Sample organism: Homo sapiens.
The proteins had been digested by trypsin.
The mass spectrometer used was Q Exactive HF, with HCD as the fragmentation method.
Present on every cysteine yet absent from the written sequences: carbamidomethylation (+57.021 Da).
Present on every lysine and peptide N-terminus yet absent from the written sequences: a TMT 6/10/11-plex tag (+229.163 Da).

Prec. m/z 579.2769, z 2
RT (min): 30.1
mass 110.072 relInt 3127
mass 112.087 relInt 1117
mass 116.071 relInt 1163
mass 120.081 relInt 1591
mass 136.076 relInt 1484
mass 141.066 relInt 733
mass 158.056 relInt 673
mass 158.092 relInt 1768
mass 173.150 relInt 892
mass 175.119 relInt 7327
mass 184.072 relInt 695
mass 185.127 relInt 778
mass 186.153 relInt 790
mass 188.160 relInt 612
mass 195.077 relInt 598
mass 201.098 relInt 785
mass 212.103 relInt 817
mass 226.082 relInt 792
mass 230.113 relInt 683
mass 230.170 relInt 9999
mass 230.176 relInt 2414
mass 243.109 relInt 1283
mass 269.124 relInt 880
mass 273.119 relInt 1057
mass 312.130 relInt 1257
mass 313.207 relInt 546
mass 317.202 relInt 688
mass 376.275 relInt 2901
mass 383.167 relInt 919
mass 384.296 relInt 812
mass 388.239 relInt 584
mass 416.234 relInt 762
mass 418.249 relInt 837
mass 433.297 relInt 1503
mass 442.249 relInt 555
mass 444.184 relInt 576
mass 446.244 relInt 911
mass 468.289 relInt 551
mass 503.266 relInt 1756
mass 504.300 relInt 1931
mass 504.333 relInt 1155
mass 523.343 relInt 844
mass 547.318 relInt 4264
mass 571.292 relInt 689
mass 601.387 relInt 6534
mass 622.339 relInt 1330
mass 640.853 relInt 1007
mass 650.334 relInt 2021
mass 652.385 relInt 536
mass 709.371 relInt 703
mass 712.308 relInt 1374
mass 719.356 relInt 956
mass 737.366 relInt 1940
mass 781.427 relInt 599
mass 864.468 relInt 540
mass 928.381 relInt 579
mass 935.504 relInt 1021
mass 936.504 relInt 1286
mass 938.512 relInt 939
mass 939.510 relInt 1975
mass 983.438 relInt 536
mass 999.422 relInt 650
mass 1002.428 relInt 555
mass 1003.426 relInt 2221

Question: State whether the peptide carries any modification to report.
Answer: No modification to report.

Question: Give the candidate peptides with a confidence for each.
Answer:
  SEGFSMDR - 99%

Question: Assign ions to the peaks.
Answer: {"112.087": "imm. R-NH3", "120.081": "imm. F", "158.092": "y1-NH3", "175.119": "y1", "230.170": "cleaved tag", "273.119": "y2-NH3", "317.202": "b1", "418.249": "a2", "446.244": "b2", "503.266": "b3", "622.339": "a4", "650.334": "b4", "709.371": "a5", "712.308": "y6", "719.356": "b5-H2O", "737.366": "b5", "983.438": "b7"}

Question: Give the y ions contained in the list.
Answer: y1 and y6.